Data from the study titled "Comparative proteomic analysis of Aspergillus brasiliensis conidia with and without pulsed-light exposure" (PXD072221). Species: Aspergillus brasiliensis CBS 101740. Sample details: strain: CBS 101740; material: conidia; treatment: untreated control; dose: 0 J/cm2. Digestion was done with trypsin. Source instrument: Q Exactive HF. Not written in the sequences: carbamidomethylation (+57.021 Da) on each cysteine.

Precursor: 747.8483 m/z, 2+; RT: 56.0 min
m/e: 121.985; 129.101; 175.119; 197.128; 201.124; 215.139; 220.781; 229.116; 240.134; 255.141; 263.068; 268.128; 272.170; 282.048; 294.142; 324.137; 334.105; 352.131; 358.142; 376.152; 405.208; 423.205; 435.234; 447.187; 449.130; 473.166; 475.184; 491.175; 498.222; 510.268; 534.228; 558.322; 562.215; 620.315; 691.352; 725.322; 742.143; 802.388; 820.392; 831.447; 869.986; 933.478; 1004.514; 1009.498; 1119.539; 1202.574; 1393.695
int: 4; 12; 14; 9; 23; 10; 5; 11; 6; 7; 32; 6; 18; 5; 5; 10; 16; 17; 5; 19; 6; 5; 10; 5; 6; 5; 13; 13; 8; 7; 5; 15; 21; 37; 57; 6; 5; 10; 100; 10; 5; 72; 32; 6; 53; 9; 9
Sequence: DLM[+15.9949]DAIEAGQYPR
Confidence: 99%
Modifications: oxidation on M3; Matched intensity: 75%; Taxon: Aspergillus brasiliensis; Measured neutral mass: 1493.682 Da; Stretches of unproven order: D1-L2, G9-Q10
Assigned peaks:
ion	m/z
y1	175.119
a2	201.124
b2	229.116
y2-17	255.141
int. M[+15.9949]D	263.068
y2	272.170
int. M[+15.9949]DA	334.105
b3-18	358.142
b3	376.152
y3	435.234
int. LM[+15.9949]DA	447.187
b4-18	473.166
b4	491.175
b5	562.215
y5	620.315
y6	691.352
y7-18	802.388
y7	820.392
y8	933.478
y9	1004.514
y10	1119.539
y11-64	1202.574